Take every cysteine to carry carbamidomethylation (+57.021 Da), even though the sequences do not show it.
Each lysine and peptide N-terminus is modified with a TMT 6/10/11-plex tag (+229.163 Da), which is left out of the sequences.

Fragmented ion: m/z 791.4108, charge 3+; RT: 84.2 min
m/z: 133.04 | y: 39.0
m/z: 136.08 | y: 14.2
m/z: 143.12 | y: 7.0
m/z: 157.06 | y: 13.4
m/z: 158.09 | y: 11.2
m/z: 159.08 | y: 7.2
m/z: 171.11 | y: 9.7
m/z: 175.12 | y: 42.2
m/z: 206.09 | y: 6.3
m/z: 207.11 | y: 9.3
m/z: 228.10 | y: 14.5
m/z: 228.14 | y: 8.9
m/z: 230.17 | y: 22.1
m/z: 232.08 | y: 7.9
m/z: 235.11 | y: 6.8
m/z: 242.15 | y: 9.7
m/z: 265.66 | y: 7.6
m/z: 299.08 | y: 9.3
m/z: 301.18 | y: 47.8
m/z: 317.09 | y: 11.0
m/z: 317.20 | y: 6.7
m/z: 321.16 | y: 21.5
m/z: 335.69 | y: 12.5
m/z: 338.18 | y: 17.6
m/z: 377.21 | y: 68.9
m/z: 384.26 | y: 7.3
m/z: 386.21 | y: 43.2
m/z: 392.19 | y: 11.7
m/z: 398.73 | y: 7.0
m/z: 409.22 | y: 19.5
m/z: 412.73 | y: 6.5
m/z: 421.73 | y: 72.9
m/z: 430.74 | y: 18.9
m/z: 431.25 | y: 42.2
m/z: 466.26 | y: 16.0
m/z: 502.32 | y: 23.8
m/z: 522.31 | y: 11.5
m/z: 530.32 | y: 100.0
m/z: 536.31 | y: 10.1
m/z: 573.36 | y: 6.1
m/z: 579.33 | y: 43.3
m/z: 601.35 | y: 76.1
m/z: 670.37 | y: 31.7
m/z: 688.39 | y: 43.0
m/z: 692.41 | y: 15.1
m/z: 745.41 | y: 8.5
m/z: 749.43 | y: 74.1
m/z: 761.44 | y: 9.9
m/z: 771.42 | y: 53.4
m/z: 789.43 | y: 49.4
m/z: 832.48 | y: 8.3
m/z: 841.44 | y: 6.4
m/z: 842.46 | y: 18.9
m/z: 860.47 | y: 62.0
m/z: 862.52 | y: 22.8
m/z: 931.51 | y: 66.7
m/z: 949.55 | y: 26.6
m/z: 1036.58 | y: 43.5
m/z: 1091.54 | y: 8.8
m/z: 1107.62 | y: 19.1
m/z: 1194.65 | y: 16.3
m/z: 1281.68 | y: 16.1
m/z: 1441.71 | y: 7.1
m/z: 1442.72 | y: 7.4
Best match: SNVASTAACSSASSLGLGLAYR
Confidence in the match: near certain, 99%
Precursor error: +4.3 ppm
Matched intensity: 75%
Bond coverage: 21 of 21
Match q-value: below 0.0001
Source protein: Alpha-internexin (Ina, P46660)
Taxon: Mus musculus
Residues the ladder does not order: none
Identified fragments:
133.04,immonium C(cam)
136.08,immonium Y
143.12,internal-VA-28
158.09,y1-17
159.08,internal-AS
171.11,internal-VA
175.12,y1
207.11,internal-AY-28
228.14,internal-GLG
230.17,intact tag
232.08,internal-AC
235.11,internal-AY
242.15,internal-GLA
317.20,b1
321.16,y2-17
338.18,y2
392.19,y3-17
409.22,y3
431.25,b2
502.32,a3
522.31,y4
530.32,b3
573.36,a4
579.33,y5
601.35,b4
670.37,b5-18
688.39,b5
692.41,y6
749.43,y7
761.44,a6
771.42,b6-18
789.43,b6
832.48,a7
842.46,b7-18
860.47,b7
862.52,y8
931.51,b8
949.55,y9
1036.58,y10
1091.54,b9
1107.62,y11
1194.65,y12
1281.68,y13
1441.71,y14
1442.72,y14 M+1

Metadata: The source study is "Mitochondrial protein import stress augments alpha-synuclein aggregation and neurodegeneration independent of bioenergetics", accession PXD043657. The sample was taken from Mus musculus. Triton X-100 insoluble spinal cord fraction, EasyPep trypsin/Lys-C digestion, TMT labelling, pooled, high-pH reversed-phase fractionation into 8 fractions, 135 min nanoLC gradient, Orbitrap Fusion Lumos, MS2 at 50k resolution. Recorded for this sample: material: spinal cord, Triton X-100 insoluble fraction; extract: 0.5% Triton X-100 insoluble fraction. enzyme=trypsin. For these measurements the instrument was Orbitrap Fusion Lumos.